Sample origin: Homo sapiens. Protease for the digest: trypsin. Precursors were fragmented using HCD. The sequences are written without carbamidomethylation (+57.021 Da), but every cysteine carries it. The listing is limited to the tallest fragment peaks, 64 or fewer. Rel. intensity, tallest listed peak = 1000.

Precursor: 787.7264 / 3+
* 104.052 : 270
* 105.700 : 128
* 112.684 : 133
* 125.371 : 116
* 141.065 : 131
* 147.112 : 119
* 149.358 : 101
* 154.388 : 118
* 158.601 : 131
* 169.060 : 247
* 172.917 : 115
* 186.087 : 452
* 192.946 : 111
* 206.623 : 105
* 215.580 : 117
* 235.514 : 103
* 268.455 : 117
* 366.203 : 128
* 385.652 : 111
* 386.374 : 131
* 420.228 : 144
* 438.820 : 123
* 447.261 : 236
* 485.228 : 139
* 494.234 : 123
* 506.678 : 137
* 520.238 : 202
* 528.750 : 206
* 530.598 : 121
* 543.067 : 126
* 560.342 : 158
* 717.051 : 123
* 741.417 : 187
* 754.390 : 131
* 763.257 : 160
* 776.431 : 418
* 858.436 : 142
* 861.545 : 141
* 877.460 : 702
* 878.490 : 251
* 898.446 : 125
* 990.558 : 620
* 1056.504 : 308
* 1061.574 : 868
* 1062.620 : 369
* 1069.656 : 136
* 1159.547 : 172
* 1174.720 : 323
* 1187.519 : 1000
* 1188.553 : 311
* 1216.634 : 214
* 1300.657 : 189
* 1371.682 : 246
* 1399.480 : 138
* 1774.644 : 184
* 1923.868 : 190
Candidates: {"SPEERAGNQSMIALTTDLQATK": "90%"}
Formula: C97H165N29O37S; Share of listed intensity explained: 33%; From protein: Nesprin-2 (SYNE2, Q8WXH0); Position in protein: 2655-2676; Order not fixed by the main ion series: S1-Q9, S10-M11, T15-D17, Q19-T21
Ion assignments: 1187.519 b11, 1061.574 y10, 877.460 y8, 990.558 y9, 104.052 imm M, 447.261 y4, 560.342 y5, 485.228 b9²⁺, 147.112 y1